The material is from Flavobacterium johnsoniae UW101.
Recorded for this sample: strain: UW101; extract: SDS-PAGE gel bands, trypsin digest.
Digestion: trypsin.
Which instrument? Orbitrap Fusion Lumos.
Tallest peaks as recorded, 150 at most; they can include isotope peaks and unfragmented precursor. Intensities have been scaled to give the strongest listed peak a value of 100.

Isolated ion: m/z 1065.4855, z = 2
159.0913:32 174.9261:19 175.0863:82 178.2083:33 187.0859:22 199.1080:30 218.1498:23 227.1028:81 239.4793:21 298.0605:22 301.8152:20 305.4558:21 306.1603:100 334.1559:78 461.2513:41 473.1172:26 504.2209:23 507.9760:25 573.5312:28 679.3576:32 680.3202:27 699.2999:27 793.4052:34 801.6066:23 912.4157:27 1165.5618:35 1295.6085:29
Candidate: FWEPEFEGSDLNFAGWAK (0.90)
Modified residues: none; Calculated mass: 2128.9531 Da; Intensity explained: 39%; Bonds covered: 6 of 17; Source protein: Predicted NADH:flavin oxidoreductase/NADH oxidase (Fjoh_3385, A5FEG6); Species: Flavobacterium johnsoniae; Neutral mass: 2128.956 Da; Residues whose order the peaks leave open: F1-W2, E3-E7, G8-L11, F13-A14, G15-W16, A17-K18
Fragment assignments:
- 159.09: immonium W
- 218.15: y2+
- 306.16: a2+
- 334.16: b2+
- 461.25: y4+
- 679.36: y6+
- 793.41: y7+
- 1165.56: y11+